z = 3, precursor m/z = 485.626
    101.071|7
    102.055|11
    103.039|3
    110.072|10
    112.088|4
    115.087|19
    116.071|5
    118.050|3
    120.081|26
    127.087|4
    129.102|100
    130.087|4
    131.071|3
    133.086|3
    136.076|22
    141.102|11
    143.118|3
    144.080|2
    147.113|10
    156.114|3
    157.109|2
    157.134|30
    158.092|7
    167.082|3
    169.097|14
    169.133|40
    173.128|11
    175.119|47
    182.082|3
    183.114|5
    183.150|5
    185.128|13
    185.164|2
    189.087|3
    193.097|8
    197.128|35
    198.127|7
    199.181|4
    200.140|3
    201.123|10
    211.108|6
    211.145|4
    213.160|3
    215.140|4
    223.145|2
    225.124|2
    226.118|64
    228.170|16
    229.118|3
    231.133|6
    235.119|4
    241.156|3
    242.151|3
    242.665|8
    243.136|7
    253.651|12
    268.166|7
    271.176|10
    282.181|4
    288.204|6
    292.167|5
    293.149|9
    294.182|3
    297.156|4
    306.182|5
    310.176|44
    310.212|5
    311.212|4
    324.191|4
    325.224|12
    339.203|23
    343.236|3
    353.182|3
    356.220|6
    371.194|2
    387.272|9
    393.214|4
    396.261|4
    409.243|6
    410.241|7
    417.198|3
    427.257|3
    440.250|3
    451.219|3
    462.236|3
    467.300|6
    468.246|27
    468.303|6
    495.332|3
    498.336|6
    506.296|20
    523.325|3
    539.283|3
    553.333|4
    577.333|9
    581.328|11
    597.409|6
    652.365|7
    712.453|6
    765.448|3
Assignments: y1 +Y at 182.082 | y2 +K at 310.176 | y3 +V at 409.243 | y4 +P at 506.296 | y4 2+ at 253.651 | y5 +A at 577.333 | b2 +LA at 185.128 | b3 +P at 282.181 | b4 +Q at 410.241 | b5 +L at 523.325 | b6 +E at 652.365 | b7 +I at 765.448 | y2-H2O at 292.167 | y2-NH3 at 293.149 | b4-NH3 at 393.214 | a2 at 157.134 | a5 at 495.332 | int. APV at 268.166 | int. APQ at 297.156 | int. PVK at 325.224 | int. PQL at 339.203 | int. QLE-H2O at 353.182 | int. LEI at 356.220 | int. QLE at 371.194 | int. APVK at 396.261 | int. EILA at 427.257 | int. PQLE at 468.246 | int. PQLEI at 581.328 | Q immonium at 101.071 | E immonium at 102.055 | Y immonium at 136.076
Interpretation: LAPQLEILAPVKY (99%)
Modifications: none; Monoisotopic mass: 1453.8545 Da; Share of listed intensity explained: 33%; Backbone bonds with an ion: 11 of 12; Precursor neutral mass: 1453.856 Da; Order not shown by the fragments: L1-A2

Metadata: The proteins had been digested by trypsin. Precursors were fragmented using HCD.